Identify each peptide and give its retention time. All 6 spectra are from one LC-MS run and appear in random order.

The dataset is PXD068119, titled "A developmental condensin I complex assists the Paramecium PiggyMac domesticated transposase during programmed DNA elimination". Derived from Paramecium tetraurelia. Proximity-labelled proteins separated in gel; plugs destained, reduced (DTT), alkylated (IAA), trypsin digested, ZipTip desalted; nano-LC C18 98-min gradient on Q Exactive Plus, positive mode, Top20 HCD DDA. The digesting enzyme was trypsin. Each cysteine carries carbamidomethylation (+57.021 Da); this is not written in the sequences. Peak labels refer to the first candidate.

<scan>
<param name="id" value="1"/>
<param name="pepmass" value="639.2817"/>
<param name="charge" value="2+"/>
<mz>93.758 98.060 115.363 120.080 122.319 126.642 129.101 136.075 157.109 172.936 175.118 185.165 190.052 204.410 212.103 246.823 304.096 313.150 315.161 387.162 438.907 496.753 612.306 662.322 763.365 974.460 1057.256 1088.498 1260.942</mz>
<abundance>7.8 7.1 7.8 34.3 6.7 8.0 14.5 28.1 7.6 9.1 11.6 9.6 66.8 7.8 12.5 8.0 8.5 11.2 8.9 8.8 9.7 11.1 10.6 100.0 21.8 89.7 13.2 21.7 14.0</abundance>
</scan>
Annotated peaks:
175.118,y1 +R
662.322,y5
763.365,y6 +T
974.460,y8 +PN
1088.498,y9 +N
190.052,b1 +(+42.01)-M(+15.99)
304.096,b2 +N
157.109,y1-H2O
212.103,int. NP
313.150,int. PNT
120.080,Imm-F
Interpretation: (+42.01)-M(+15.99)NPNTPFNER
How sure: confident
Elution time: 41.7 minutes

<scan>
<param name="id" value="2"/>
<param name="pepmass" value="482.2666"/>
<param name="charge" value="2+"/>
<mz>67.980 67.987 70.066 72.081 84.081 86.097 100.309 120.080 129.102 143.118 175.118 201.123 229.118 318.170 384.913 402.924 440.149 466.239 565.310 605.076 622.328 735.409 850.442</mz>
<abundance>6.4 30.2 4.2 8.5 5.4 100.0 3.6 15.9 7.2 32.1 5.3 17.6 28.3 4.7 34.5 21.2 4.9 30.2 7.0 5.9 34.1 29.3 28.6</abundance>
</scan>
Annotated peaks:
175.118,y1 +R
466.239,y4 +GAY
565.310,y5 +V
622.328,y6 +G
735.409,y7 +L
850.442,y8 +D
229.118,b2 +ID
201.123,a2
72.081,Imm-V
86.097,Imm-L/I
Interpretation: IDLGVGAYR
How sure: confident
Elution time: 46.7 minutes

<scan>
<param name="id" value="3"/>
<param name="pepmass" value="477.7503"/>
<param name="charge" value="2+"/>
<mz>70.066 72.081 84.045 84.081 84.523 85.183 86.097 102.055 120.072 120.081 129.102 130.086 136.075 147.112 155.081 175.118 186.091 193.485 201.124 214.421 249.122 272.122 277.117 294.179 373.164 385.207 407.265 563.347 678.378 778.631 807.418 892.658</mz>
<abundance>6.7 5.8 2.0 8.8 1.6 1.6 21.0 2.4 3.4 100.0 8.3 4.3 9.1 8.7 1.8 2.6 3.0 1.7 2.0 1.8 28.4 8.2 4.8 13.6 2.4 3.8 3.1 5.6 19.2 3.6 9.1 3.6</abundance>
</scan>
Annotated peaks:
147.112,y1 +K
294.179,y2 +F
407.265,y3 +L
563.347,y5 +GV
678.378,y6 +D
807.418,y7 +E
277.117,b2 +FE
129.102,y1-H2O
130.086,y1-NH3
249.122,a2
272.122,int. DGV
385.207,int. DGVL
72.081,Imm-V
84.045,Imm-E-H2O
84.081,Imm-K-NH3
86.097,Imm-L/I
102.055,Imm-E
120.081,Imm-F
Interpretation: FEDGVLFK
How sure: confident
Elution time: 51.9 minutes

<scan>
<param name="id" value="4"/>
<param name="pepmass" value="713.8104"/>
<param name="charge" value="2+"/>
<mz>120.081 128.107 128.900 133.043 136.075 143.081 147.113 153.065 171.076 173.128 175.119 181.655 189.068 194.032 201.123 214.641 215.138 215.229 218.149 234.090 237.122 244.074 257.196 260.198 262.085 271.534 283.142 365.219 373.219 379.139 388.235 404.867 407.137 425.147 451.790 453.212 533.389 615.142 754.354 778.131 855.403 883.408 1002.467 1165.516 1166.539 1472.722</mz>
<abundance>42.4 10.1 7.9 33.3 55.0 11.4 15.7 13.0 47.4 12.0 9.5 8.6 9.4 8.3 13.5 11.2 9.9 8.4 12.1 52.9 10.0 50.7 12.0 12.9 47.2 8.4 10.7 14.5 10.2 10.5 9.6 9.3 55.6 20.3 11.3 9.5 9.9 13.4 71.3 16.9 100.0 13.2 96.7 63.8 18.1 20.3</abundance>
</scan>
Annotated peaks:
147.113,y1 +K
218.149,y2 +A
365.219,y3 +F
754.354,y7
855.403,y8 +T
1002.467,y9 +F
262.085,b2 +CT
425.147,b3 +Y
201.123,y2-NH3
244.074,b2-H2O
407.137,b3-H2O
133.043,a1
234.090,a2
120.081,Imm-F
136.075,Imm-Y
Interpretation: CTYFTGCTAFAK
How sure: confident
Elution time: 47.4 minutes

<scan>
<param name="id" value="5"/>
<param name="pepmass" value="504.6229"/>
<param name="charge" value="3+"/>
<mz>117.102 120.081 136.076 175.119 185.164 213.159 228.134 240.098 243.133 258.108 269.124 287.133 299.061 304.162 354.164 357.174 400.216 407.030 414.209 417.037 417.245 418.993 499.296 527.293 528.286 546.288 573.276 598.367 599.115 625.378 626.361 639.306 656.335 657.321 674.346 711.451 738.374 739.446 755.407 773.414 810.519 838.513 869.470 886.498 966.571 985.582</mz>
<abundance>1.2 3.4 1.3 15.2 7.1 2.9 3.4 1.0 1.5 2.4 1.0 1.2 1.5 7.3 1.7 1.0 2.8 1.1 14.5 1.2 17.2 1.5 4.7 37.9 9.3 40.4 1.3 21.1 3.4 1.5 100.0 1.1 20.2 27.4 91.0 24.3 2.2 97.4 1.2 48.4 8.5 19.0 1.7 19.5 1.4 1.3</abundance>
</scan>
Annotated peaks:
175.119,y1 +R
304.162,y2 +E
417.245,y3 +L
546.288,y4 +E
674.346,y5 +Q
773.414,y6 +V
886.498,y7 +L
414.209,b3 +RQE
527.293,b4 +L
626.361,b5 +V
739.446,b6 +L
838.513,b7 +V
966.571,b8 +Q
287.133,y2-NH3
400.216,y3-NH3
656.335,y5-H2O
657.321,y5-NH3
755.407,y6-H2O
869.470,y7-NH3
499.296,a4
598.367,a5
711.451,a6
810.519,a7
185.164,int. LV-CO
213.159,int. LV
228.134,int. VQ
240.098,int. QE-H2O
243.133,int. EL
258.108,int. QE
357.174,int. VQE
Interpretation: RQELVLVQELER
How sure: confident
Elution time: 51.7 minutes

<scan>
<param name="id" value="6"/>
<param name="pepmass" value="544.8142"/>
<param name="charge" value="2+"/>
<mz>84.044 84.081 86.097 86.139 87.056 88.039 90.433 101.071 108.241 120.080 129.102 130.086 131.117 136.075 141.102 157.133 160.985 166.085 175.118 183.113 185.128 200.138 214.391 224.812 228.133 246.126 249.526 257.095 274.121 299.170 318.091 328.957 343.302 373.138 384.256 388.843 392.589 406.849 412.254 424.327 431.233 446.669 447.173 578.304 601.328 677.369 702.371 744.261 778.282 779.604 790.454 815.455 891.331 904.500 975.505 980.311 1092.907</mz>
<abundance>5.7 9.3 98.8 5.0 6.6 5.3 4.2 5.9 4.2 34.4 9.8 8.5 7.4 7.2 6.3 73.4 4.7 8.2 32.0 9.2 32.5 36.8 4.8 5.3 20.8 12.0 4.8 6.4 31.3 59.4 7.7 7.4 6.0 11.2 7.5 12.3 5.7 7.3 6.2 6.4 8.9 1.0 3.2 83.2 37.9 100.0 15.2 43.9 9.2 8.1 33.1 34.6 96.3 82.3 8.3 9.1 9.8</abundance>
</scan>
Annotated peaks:
175.118,y1 +R
431.233,y3 +QQ
578.304,y4 +F
677.369,y5 +V
790.454,y6 +I
904.500,y7 +N
185.128,b2 +AI
299.170,b3 +N
412.254,b4 +I
157.133,a2
384.256,a4
200.138,int. IN-CO
228.133,int. IN
84.044,Imm-Q-NH3
86.097,Imm-L/I
87.056,Imm-N
101.071,Imm-Q
120.080,Imm-F
Interpretation: AINIVFQQR
How sure: confident
Elution time: 47.4 minutes